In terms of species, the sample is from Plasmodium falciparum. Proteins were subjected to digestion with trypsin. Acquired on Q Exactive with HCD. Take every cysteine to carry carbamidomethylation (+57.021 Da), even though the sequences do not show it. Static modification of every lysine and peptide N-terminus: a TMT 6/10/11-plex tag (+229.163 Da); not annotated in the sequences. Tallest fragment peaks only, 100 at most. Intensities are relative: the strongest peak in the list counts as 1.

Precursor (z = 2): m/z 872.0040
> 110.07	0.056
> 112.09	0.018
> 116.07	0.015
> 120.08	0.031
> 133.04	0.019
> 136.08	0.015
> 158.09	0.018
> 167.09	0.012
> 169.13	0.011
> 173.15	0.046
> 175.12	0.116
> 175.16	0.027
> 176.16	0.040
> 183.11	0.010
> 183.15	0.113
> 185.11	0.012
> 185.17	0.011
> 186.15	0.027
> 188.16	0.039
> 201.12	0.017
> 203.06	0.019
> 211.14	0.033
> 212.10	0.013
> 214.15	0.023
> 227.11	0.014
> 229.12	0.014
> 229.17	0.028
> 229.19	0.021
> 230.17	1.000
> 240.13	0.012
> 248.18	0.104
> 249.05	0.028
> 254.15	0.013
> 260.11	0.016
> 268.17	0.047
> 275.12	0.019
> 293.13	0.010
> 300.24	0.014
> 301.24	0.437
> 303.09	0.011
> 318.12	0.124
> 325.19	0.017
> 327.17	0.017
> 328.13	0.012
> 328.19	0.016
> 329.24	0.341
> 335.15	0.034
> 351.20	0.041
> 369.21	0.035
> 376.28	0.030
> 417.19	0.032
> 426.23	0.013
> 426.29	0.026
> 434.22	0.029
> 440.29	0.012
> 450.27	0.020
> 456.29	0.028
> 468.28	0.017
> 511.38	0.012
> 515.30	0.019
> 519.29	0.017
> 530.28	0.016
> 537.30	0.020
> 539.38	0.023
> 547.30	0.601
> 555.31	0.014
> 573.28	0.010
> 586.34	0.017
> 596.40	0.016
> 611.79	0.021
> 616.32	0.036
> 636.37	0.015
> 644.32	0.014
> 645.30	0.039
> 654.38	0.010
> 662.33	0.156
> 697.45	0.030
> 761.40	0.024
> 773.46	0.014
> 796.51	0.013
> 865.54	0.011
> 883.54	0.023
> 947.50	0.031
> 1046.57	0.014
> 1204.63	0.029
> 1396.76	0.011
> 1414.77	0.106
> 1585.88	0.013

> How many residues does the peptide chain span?
A total of 14 residues.

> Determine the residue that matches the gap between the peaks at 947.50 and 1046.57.
The separation is 99.07, consistent with valine (V) at residue mass 99.07.

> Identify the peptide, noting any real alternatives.
VPIGTVSVVDLVCR - 99%

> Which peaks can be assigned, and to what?
y1 175.12, y2 335.15, y3 434.22, y4 547.30, y5 662.33, y6 761.40, y8 947.50, y9 1046.57, y11 1204.63, y13 1414.77, b1 329.24, b2 426.29, b3 539.38, b4 596.40, b5 697.45, b6 796.51, b7 883.54, y1-NH3 158.09, y2-NH3 318.12, y3-NH3 417.19, y4-NH3 530.28, y5-H2O 644.32, y5-NH3 645.30, y13-H2O 1396.76, b7-H2O 865.54, a1 301.24, a3 511.38, internal TV-H2O 183.11, internal PI-CO 183.15, internal TV 201.12, internal PI 211.14, internal DL 229.12, internal VC 260.11, internal PIG 268.17, internal VDL 328.19, internal PIGT 369.21, internal PIGTV 468.28, internal PIGTVS 555.31, imm R-NH3 112.09, imm C(cam) 133.04, cleaved tag 230.17

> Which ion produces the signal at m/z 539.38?
That peak, m/z 539.38, is b3: the first 3 residues (VPI), charge 1+.